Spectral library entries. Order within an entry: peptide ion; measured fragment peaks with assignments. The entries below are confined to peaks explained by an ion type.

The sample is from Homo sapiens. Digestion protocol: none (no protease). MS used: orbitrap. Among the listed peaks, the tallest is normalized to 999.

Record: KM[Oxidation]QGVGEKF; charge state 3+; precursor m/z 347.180
MZ=84.045 height=226 ann=E-H2O immonium
MZ=84.081 height=999 ann=K-NH3 immonium
MZ=101.071 height=71 ann=Q immonium
MZ=101.108 height=70 ann=a1
MZ=102.055 height=46 ann=E immonium
MZ=120.081 height=263 ann=F immonium
MZ=212.139 height=137 ann=b2-CH4SO
MZ=240.625 height=43 ann=y4^2+
MZ=276.137 height=140 ann=b2
MZ=277.154 height=112 ann=y2-NH3
MZ=294.181 height=709 ann=y2
MZ=297.155 height=90 ann=internal GEK-H2O
MZ=315.167 height=79 ann=internal GEK
MZ=333.121 height=136 ann=internal M[Oxidation]QG
MZ=340.198 height=36 ann=b3-CH4SO
MZ=387.168 height=65 ann=b3-NH3
MZ=397.219 height=280 ann=b4-CH4SO
MZ=404.196 height=434 ann=b3
MZ=405.211 height=91 ann=y3-H2O
MZ=423.220 height=39 ann=y3
MZ=443.208 height=82 ann=b4-H2O
MZ=444.190 height=797 ann=b4-NH3
MZ=461.216 height=768 ann=b4
MZ=480.245 height=983 ann=y4
Reliability: 99%